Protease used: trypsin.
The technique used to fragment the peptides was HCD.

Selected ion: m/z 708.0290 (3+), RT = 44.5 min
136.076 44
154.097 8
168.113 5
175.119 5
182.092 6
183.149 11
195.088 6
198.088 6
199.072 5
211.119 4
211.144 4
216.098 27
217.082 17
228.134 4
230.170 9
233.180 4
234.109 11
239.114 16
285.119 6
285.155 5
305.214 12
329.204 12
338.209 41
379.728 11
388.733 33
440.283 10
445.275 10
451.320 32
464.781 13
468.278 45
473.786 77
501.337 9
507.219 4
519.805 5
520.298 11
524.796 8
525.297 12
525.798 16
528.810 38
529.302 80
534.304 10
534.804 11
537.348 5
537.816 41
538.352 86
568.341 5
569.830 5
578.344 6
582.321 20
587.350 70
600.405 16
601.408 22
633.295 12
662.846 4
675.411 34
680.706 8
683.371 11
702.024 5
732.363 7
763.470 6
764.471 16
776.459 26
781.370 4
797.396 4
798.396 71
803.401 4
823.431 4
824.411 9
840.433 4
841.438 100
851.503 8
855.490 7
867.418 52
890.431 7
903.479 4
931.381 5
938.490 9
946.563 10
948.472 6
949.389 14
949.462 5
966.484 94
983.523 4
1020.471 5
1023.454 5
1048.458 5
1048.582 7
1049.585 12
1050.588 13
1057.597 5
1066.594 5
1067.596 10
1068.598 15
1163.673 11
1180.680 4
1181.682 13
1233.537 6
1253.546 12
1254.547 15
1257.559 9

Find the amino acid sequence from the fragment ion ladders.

The neutral mass calculated from the precursor m/z 708.0290 and charge 3+ is 2121.065 Da.

y-ion ladder, read starting at the C-terminus, from H2O plus a proton (19.018):
y1 451.320: +432.302 = K(+304.21)
y2 538.352: +87.032 = S
y3 675.411: +137.059 = H
y4 776.459: +101.048 = T
y6 946.563: +170.104 = maybe A + V, or G + L/I; order not shown
How far from the last y ion to MH+? 1175.51 = a gap (residues unknown)

b series, read from the N-terminus, starting from a proton (1.007):
b1 468.278: +467.271 = Y with the terminal +304.21
b2 582.321: +114.043 = N
b3 683.371: +101.050 = T
b4 798.396: +115.025 = D
b5 949.389: +150.993 = C(+47.98)
b6 1048.458: +99.069 = V
b8 1233.537: +185.079 = maybe A + N, or G + Q; order not shown

The complement of y 946.563 lies 128.06 from b 1048.458: Q
The complement of y 946.563 lies 57.02 from b 1233.537: G
The complement of y 776.459 lies 113.08 from b 1233.537: L/I

The matching peptide is [TMTpro]-YNTDC[Trioxidation]VQGLTHSK[TMTpro]; 2121.066 Da is its calculated mass. Note that the steps do not separate L from I.

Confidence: 0.90
Fragment ions:
- immonium Y, 136.076
- NT-H2O internal, 198.088
- TD-H2O internal, 199.072
- TH-CO internal, 211.119
- NT internal, 216.098
- TD internal, 217.082
- VQ internal, 228.134
- TH internal, 239.114
- VQG internal, 285.155
- tag ion, 305.214
- y3-H2O++, 329.204
- y3++, 338.209
- y4-H2O++, 379.728
- y4++, 388.733
- a1, 440.283
- y5++, 445.275
- y1, 451.320
- y6-H2O++, 464.781
- b1, 468.278
- y6++, 473.786
- y7-H2O++, 528.810
- y7-NH3++, 529.302
- y7++, 537.816
- y2, 538.352
- y8-H2O++, 578.344
- b2, 582.321
- y8++, 587.350
- y9++, 662.846
- y3, 675.411
- b3, 683.371
- precursor-H2O+++, 702.024
- y4, 776.459
- b4-NH3, 781.370
- b4, 798.396
- b5-H2O, 931.381
- y6, 946.563
- b5, 949.389
- b6, 1048.458
- y7-NH3, 1057.597
- b8, 1233.537